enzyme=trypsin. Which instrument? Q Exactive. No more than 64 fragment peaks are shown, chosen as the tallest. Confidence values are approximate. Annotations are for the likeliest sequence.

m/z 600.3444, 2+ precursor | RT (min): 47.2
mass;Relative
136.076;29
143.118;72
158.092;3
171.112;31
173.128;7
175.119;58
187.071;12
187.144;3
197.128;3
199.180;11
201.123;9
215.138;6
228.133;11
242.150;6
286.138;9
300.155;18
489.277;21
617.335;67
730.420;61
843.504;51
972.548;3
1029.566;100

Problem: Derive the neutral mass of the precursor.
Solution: Computed: 1198.674 Da. Method: (m/z − 1.00728) × 2.

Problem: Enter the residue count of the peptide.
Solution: The peptide is 11 residues long.

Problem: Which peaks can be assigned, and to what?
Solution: y1 +R = 175.12; y4 +SQV = 489.28; y5 +Q = 617.34; y6 +I = 730.42; y7 +L = 843.50; y8 +E = 972.55; y9 +G = 1029.57; b2 +AV = 171.11; b3 +G = 228.13; y1-NH3 = 158.09; a2 = 143.12; int GE = 187.07; int IQ = 242.15; int VGE = 286.14; int GEL = 300.16

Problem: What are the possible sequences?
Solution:
1) AVGELIQSQVR [99%]